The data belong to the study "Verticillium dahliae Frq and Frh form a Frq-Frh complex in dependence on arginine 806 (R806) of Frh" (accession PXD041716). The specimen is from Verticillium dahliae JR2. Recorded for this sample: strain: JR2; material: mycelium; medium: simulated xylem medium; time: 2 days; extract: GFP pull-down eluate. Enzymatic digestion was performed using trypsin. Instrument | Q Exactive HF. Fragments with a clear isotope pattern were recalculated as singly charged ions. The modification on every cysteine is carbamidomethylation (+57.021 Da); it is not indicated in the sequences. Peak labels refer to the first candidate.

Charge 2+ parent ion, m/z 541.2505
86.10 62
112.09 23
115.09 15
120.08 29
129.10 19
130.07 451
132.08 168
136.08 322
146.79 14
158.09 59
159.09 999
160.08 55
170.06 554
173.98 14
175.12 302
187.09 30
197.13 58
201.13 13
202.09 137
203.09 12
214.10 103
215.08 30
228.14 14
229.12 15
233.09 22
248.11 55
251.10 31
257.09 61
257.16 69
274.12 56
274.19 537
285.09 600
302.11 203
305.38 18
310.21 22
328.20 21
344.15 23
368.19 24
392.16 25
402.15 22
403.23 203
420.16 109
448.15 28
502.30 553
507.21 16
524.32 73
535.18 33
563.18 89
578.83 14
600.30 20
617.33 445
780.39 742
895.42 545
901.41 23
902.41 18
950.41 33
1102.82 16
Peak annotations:
* 175.12 = y1 +R
* 274.19 = y2 +V
* 403.23 = y3 +E
* 502.30 = y4 +V
* 617.33 = y5 +D
* 780.39 = y6 +Y
* 895.42 = y7 +D
* 302.11 = b2 +WD
* 158.09 = y1-NH3
* 257.16 = y2-NH3
* 600.30 = y5-NH3
* 274.12 = a2
* 229.12 = internal VE
* 344.15 = internal DVE
* 507.21 = internal YDVE
* 112.09 = immonium R-NH3
* 136.08 = immonium Y
* 159.09 = immonium W
Sequence: WDYDVEVR (confidence 99%)
Modifications: none
Chemical formula: C49H68N12O16
Error: -1.1 ppm
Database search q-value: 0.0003
Protein: Small ribosomal subunit protein uS7 domain-containing protein (BJF96_g4086, A0A2J8ECA0)
Taxon: Verticillium dahliae